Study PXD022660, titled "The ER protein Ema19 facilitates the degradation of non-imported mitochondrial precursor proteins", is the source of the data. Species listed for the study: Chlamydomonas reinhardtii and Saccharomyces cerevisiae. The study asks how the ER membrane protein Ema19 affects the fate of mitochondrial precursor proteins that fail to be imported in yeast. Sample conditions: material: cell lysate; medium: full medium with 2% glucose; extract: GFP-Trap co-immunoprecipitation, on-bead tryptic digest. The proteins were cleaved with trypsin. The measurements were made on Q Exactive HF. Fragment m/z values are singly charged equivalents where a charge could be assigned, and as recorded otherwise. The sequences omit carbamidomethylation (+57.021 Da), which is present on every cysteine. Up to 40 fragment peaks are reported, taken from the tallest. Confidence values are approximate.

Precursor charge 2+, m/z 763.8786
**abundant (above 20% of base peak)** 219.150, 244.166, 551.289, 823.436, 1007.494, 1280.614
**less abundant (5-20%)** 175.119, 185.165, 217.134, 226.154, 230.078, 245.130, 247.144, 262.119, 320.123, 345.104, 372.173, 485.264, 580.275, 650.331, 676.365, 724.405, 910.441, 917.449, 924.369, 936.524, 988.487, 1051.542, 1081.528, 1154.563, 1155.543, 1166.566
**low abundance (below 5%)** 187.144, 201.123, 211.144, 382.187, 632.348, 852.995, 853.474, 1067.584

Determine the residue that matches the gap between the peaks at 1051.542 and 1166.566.
The difference is 115.024, which corresponds to aspartate (D), residue mass 115.027.

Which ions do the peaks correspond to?
- y2, 244.166
- y6, 676.365
- y7, 823.436
- y8, 936.524
- y9, 1051.542
- y10, 1166.566
- y11, 1280.614
- b2, 247.144
- y2-H2O, 226.154
- a2, 219.150
- int. FGD, 320.123
- int. NDD, 345.104

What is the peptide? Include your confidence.
VFNDDLFGDFIPK - 99%